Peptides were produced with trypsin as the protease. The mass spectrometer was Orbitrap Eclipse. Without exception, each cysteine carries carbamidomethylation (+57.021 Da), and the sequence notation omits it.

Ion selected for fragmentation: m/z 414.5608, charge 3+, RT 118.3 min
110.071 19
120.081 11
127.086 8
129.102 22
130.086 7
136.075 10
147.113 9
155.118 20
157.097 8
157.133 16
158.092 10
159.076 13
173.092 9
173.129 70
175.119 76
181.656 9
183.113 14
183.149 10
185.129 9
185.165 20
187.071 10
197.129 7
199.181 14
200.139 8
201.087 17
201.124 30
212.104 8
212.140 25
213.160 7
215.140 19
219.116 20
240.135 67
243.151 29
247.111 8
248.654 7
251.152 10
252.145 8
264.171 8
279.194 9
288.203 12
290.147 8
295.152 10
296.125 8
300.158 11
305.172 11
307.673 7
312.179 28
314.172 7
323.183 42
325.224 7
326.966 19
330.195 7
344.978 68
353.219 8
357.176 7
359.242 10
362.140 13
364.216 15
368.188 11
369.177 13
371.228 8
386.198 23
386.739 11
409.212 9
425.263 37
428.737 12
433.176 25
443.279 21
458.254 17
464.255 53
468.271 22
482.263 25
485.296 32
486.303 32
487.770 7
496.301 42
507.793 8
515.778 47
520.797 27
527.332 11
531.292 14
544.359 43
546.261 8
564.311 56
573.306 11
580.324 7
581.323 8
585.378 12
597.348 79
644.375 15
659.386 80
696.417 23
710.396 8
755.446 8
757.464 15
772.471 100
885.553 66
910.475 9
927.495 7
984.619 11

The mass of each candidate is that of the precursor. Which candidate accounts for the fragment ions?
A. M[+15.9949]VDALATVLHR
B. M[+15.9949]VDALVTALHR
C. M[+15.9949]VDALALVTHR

Result: B, M[+15.9949]VDALVTALHR.

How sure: very high
Fragment ions: y1 (175.119), y2 (312.179), y3 (425.263), y4 (496.301), y4 2+ (248.654), y5 (597.348), y6 (696.417), b2 (247.111), b3 (362.140), b4 (433.176), b5 (546.261), y1-NH3 (158.092), y2-NH3 (295.152), y5-NH3 (580.324), b2-CH4SO (183.113), b4-CH4SO (369.177), b5-CH4SO (482.263), a2 (219.116), int. DAL (300.158), immonium H (110.071)
Probable second peptide in the scan: VGTVIIDQLRK (3+), giving y1 (147.113), b2 (157.097), y4 (544.359), y5 (659.386), y6 (772.471), y7 (885.553), y8 (984.619)